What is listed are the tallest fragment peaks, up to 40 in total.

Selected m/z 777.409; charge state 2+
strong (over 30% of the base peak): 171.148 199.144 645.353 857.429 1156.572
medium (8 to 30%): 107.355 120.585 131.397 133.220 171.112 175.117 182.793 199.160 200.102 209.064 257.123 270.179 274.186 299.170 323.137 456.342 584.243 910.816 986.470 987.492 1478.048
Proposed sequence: VVAQGLEPDEIEVR (99%)
Mods: none | Calculated monoisotopic mass: 1552.8097 Da | Intensity explained: 73% | Bond coverage: 8 of 13 | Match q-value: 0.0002 | Protein: CBS domain-containing protein (NITMOv2_4286, A0A0K2GI67) | Position in protein: 71-84 | Precursor neutral mass: 1552.803 Da | Order not fixed by the main ion series: G5-L6, P8-D9, E10-E12
Peaks accounted for: 175.117 [y1]; 274.186 [y2]; 645.353 [y5]; 857.429 [y7]; 986.470 [y8]; 1156.572 [y10]; 199.144 [b2]; 270.179 [b3]; 171.148 [a2]; 171.112 [int VA]; 200.102 [int AQ]; 257.123 [int AQG]; 299.170 [int VAQ]

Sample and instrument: The sample analysed here came from Nitrospira moscoviensis. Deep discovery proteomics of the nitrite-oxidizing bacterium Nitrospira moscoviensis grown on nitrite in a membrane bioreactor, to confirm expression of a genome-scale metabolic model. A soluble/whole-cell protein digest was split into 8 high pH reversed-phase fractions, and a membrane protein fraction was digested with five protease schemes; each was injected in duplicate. Experimental condition: run type: fraction series; strain: M-1; genome: NZ_CP011801.1; material: cells; medium: NOB mineral salts medium with nitrite; setting: membrane bioreactor, steady state; extract: soluble protein fraction, high pH reversed-phase fractionated; fraction: high pH fraction 2. Digest: trypsin. Instrument used: Q Exactive.